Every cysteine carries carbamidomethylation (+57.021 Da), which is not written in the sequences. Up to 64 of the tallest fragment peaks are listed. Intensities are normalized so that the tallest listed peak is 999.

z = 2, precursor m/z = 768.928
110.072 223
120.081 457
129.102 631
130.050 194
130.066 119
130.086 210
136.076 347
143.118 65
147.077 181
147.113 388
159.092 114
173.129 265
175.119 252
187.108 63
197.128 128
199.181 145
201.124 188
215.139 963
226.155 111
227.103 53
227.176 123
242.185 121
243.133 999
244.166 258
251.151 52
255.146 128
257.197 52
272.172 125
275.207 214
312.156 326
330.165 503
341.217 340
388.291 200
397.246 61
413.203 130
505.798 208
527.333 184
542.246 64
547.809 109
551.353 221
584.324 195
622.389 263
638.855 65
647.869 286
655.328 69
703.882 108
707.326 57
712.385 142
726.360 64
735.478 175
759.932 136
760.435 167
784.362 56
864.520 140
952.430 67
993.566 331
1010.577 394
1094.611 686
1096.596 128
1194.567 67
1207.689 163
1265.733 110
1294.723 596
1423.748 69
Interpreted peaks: y1 at 147.11; y2 at 275.21; y3 at 388.29; y4 at 551.35; y5 at 622.39; y6 at 735.48; y7 at 864.52; y8 at 993.57; y9 at 1094.61; y9²⁺ at 547.81; y10 at 1207.69; y11 at 1294.72; y11²⁺ at 647.87; y12 at 1423.75; y12²⁺ at 712.39; b2 at 243.13; b3 at 330.17; y1-H2O at 129.10; y1-NH3 at 130.09; y2-H2O at 257.20; y11-H2O²⁺ at 638.86; y12-NH3²⁺ at 703.88; b3-H2O at 312.16; b6-H2O at 655.33; b7-H2O at 784.36; a2 at 215.14; precursor-H2O²⁺ at 759.93; internal-SL-CO at 173.13; internal-SL at 201.12; internal-LK at 242.19; imm Y at 136.08; precursor-H2O²⁺ 13C at 760.44
First choice: IESLTEELAYLKK (99%)
Modifications: none | Intensity explained: 65% | Cleavages seen: 12 of 12 | From protein: Keratin, type I cytoskeletal 10 (KRT10, P13645) | Location: 273-285 | Stretches of unproven order: none

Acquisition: The sample material stems from Homo sapiens. Experimental condition: material: peripheral blood mononuclear cell nuclear extract; treatment: none (nuclear proteome); extract: nuclear extract, FASP digest; method: label-free, UPS2 spike-in. Fragmentation by HCD.